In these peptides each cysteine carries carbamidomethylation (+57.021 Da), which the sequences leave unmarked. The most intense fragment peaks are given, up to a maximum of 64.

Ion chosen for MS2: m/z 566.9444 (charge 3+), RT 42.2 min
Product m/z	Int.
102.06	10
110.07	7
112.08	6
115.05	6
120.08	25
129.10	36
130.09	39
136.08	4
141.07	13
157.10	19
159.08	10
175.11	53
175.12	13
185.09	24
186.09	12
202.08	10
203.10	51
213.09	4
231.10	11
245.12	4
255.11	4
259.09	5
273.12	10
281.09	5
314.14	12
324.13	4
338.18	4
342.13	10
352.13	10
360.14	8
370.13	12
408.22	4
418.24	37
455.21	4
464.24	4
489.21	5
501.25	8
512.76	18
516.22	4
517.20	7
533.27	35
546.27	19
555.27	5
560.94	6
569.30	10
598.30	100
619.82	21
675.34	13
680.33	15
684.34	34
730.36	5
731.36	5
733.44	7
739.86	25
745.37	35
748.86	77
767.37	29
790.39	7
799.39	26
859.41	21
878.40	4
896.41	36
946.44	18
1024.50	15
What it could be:
- TTEETLKESFDGSVR 99%
Modifications: none; Explained intensity: 58%; Backbone bonds with an ion: 12 of 14; Species: Homo sapiens; Observed mass: 1697.811 Da
Labelled peaks:
m/z 102.06: immonium E
m/z 120.08: immonium F
m/z 175.11: a2
m/z 175.12: y1
m/z 185.09: b2-H2O
m/z 203.10: b2
m/z 213.09: internal TE-H2O
m/z 231.10: internal TE
m/z 259.09: internal EE
m/z 314.14: b3-H2O
m/z 342.13: internal TEE-H2O
m/z 360.14: internal TEE
m/z 418.24: y4
m/z 501.25: b9-H2O^2
m/z 512.76: y9^2
m/z 533.27: y5
m/z 560.94: precursor-H2O^3
m/z 569.30: y10^2
m/z 619.82: y11^2
m/z 675.34: y12-H2O^2
m/z 680.33: y6
m/z 684.34: y12^2
m/z 739.86: y13-H2O^2
m/z 748.86: y13^2
m/z 767.37: y7
m/z 790.39: y14-H2O^2
m/z 799.39: y14^2
m/z 878.40: y8-H2O
m/z 896.41: y8
m/z 1024.50: y9
Probable second peptide in the scan: GGASNFPYYR/2 at m/z 566.26, with b2 115.05, b3 186.09, b4 273.12, y2 338.18, y4 598.30, y5 745.37, y6 859.41, y7 946.44

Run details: Taxonomy: Homo sapiens. Sample details: extract: K-GG peptide immunoprecipitation; treatment: none. Fragmentation: HCD.